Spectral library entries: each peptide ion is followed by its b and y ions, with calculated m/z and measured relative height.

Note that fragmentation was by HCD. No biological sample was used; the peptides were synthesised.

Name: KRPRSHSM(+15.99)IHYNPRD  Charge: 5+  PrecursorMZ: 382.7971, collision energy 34
Ion at 801.364, int. 4.5 <y6>
Ion at 664.305, int. 18.0 <y5>
Ion at 623.833, int. 4.1 <b10(2+)>
Ion at 555.303, int. 17.8 <b9(2+)>
Ion at 501.242, int. 26.7 <y4>
Ion at 498.761, int. 31.9 <b8(2+)>
Ion at 470.579, int. 1.6 <b11(3+)>
Ion at 425.244, int. 9.8 <b7(2+)>
Ion at 416.224, int. 9.9 <b10(3+)>
Ion at 401.186, int. 11.5 <y6(2+)>
Ion at 387.199, int. 100.0 <y3>
Ion at 381.728, int. 17.8 <b6(2+)>
Ion at 332.843, int. 3.5 <b8(3+)>
Ion at 313.198, int. 1.8 <b5(2+)>
Ion at 290.146, int. 10.2 <y2>
Ion at 285.203, int. 2.6 <b2>
Ion at 283.832, int. 2.6 <b7(3+)>
Ion at 269.682, int. 1.5 <b4(2+)>
Ion at 254.821, int. 8.9 <b6(3+)>
Ion at 194.103, int. 10.9 <y3(2+)>
Ion at 134.045, int. 2.9 <y1>

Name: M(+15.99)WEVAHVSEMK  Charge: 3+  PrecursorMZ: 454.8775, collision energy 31
Ion at 900.461, int. 10.1 <y8>
Ion at 801.392, int. 34.9 <y7>
Ion at 730.355, int. 25.3 <y6>
Ion at 633.270, int. 6.4 <b5>
Ion at 608.295, int. 9.8 <y10(2+)>
Ion at 593.296, int. 72.3 <y5>
Ion at 515.255, int. 50.1 <y9(2+)>
Ion at 494.228, int. 86.0 <y4>
Ion at 450.734, int. 47.4 <y8(2+)>
Ion at 435.202, int. 5.0 <b7(2+)>
Ion at 401.200, int. 37.8 <y7(2+)>
Ion at 385.668, int. 7.0 <b6(2+)>
Ion at 365.681, int. 44.2 <y6(2+)>
Ion at 334.122, int. 8.0 <b2>
Ion at 278.153, int. 100.0 <y2>
Ion at 147.113, int. 91.1 <y1>

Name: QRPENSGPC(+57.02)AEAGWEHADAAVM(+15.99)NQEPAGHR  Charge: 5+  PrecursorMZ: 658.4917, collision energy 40
Ion at 996.916, int. 2.1 <b18(2+)>
Ion at 908.433, int. 8.4 <y8>
Ion at 810.371, int. 2.3 <y15(2+)>
Ion at 794.390, int. 7.8 <y7>
Ion at 769.359, int. 33.8 <b7>
Ion at 712.337, int. 6.0 <b6>
Ion at 666.332, int. 18.7 <y6>
Ion at 625.305, int. 14.7 <b5>
Ion at 549.243, int. 1.6 <b10(2+)>
Ion at 537.289, int. 100.0 <y5>
Ion at 511.262, int. 12.1 <b4>
Ion at 440.236, int. 12.9 <y4>
Ion at 433.709, int. 4.9 <b8(2+)>
Ion at 385.183, int. 3.0 <b7(2+)>
Ion at 369.199, int. 10.5 <y3>
Ion at 356.672, int. 2.3 <b6(2+)>
Ion at 333.670, int. 2.4 <y6(2+)>
Ion at 313.156, int. 2.4 <b5(2+)>
Ion at 312.178, int. 4.0 <y2>
Ion at 285.167, int. 18.1 <b2>
Ion at 269.148, int. 14.4 <y5(2+)>
Ion at 175.119, int. 32.4 <y1>

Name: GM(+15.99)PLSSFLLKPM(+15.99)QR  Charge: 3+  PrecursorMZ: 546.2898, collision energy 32
Ion at 1222.661, int. 4.2 <y10>
Ion at 1135.629, int. 2.5 <y9>
Ion at 1048.597, int. 3.3 <y8>
Ion at 901.529, int. 7.2 <y7>
Ion at 788.445, int. 13.1 <y6>
Ion at 716.903, int. 100.0 <y12(2+)>
Ion at 675.361, int. 16.5 <y5>
Ion at 668.376, int. 17.0 <y11(2+)>
Ion at 611.834, int. 39.6 <y10(2+)>
Ion at 568.318, int. 4.4 <y9(2+)>
Ion at 547.266, int. 33.3 <y4>
Ion at 524.802, int. 3.1 <y8(2+)>
Ion at 502.233, int. 1.6 <b5>
Ion at 451.268, int. 2.0 <y7(2+)>
Ion at 338.184, int. 1.7 <y5(2+)>
Ion at 274.136, int. 2.2 <y4(2+)>
Ion at 205.064, int. 23.5 <b2>
Ion at 175.119, int. 9.6 <y1>

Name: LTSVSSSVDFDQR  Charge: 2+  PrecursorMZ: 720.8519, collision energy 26
Ion at 1327.612, int. 3.5 <y12>
Ion at 1226.565, int. 34.5 <y11>
Ion at 1139.533, int. 14.5 <y10>
Ion at 1138.526, int. 1.2 <b11>
Ion at 1040.464, int. 100.0 <y9>
Ion at 953.432, int. 42.6 <y8>
Ion at 876.431, int. 1.6 <b9>
Ion at 866.400, int. 28.5 <y7>
Ion at 779.368, int. 20.7 <y6>
Ion at 761.404, int. 0.9 <b8>
Ion at 680.300, int. 30.9 <y5>
Ion at 664.310, int. 4.3 <y12(2+)>
Ion at 613.786, int. 4.8 <y11(2+)>
Ion at 575.304, int. 1.5 <b6>
Ion at 570.270, int. 2.5 <y10(2+)>
Ion at 565.273, int. 13.9 <y4>
Ion at 520.736, int. 4.2 <y9(2+)>
Ion at 488.271, int. 6.4 <b5>
Ion at 477.220, int. 0.7 <y8(2+)>
Ion at 433.704, int. 0.5 <y7(2+)>
Ion at 418.204, int. 7.1 <y3>
Ion at 401.239, int. 5.9 <b4>
Ion at 390.188, int. 0.3 <y6(2+)>
Ion at 303.178, int. 27.7 <y2>
Ion at 302.171, int. 9.4 <b3>
Ion at 215.139, int. 29.2 <b2>
Ion at 175.119, int. 3.7 <y1>